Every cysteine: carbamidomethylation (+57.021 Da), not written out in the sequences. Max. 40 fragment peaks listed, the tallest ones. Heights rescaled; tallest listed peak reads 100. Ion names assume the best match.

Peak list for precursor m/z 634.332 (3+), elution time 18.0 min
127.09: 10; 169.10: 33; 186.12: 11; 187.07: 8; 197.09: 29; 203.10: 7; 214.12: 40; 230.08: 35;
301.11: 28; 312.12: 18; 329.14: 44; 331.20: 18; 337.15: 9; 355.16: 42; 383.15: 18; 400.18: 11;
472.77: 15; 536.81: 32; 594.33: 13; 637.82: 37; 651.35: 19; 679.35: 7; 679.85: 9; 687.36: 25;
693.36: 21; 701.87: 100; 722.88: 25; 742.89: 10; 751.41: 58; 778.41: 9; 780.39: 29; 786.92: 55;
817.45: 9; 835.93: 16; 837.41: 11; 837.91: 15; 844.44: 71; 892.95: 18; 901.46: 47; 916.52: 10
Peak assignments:
- 186.12: a2
- 187.07: DA internal
- 197.09: b2-NH3
- 203.10: TT internal
- 214.12: b2
- 230.08: ND internal
- 301.11: NDA internal
- 312.12: b3-NH3
- 329.14: b3
- 331.20: y3
- 383.15: b4-NH3
- 400.18: b4
- 536.81: y9²⁺
- 594.33: y10²⁺
- 651.35: y11²⁺
- 693.36: y12-NH3²⁺
- 701.87: y12²⁺
- 742.89: y13-NH3²⁺
- 751.41: y13²⁺
- 778.41: y14-NH3²⁺
- 786.92: y14²⁺
- 817.45: y7
- 835.93: y15-NH3²⁺
- 844.44: y15²⁺
- 892.95: y16-NH3²⁺
- 901.46: y16²⁺
- 916.52: y8
Ranking:
#1 VNDAVTNDRVQTTRPSK | 0.99
Modifications: none | Molecular formula: C77H133N27O29 | Share of listed intensity explained: 74% | Backbone bonds with an ion: 11 of 16 | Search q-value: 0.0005 | Observed mass: 1899.974 Da | Order not fixed by the main ion series: Q11-R14, P15-K17

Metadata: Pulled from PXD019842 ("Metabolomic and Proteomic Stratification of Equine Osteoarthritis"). Derived from Equus caballus. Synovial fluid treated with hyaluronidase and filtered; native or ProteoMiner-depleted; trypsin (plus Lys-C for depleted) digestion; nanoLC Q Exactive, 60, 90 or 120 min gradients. Conditions of this sample: material: synovial fluid; extract: ProteoMiner depleted. Protease used: trypsin. Tandem mass spectra were obtained on Q Exactive.